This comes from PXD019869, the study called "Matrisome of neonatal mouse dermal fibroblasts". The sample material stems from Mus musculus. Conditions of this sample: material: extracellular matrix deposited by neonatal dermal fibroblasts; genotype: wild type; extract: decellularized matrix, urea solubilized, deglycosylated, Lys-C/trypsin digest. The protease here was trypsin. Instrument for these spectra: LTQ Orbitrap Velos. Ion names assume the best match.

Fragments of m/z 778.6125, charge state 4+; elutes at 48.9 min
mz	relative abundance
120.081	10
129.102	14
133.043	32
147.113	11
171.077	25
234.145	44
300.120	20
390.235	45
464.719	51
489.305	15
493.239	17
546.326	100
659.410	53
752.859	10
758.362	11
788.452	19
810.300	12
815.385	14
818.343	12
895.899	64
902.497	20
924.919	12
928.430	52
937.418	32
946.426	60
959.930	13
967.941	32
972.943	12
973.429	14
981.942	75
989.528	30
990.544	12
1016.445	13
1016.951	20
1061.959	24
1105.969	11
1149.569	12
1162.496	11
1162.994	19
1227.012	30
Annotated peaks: y1+ +K = 147.113, y2+ +S = 234.145, y4+ +GV = 390.235, y5+ +V = 489.305, y6+ +G = 546.326, y7+ +I = 659.410, y8+ +E = 788.452, y9+ +N = 902.497, y10+ +S = 989.528, y11+ +C[Carbamidomethyl] = 1149.569, b13++ = 752.859, b16++ +NGD = 895.899, b17++ +T = 946.426, b18++ +A = 981.942, b19++ +C[Carbamidomethyl] = 1061.959, b21++ +SN = 1162.496, b22++ +E = 1227.012, b22+++ = 818.343, y1-H2O+ = 129.102, y19-NH3++ = 959.930, b17-H2O++ = 937.418, b18-H2O++ = 972.943, b18-NH3++ = 973.429, imm. C(cam) = 133.043, b21++ isotope = 1162.994
Best match: SGNC[Carbamidomethyl]YLDIRPRGDNGDTAC[Carbamidomethyl]SNEIGVGVSK
How sure: very high, 99%
Alternative assignments: none close
Formula: C125H203N41O48S2 | Intensity explained: 71% | Bond coverage: 13 of 28 | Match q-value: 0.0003 | Protein: Fibrillin-1 (Fbn1, Q61554) | Protein positions: 1533-1561 | Observed mass: 3110.421 Da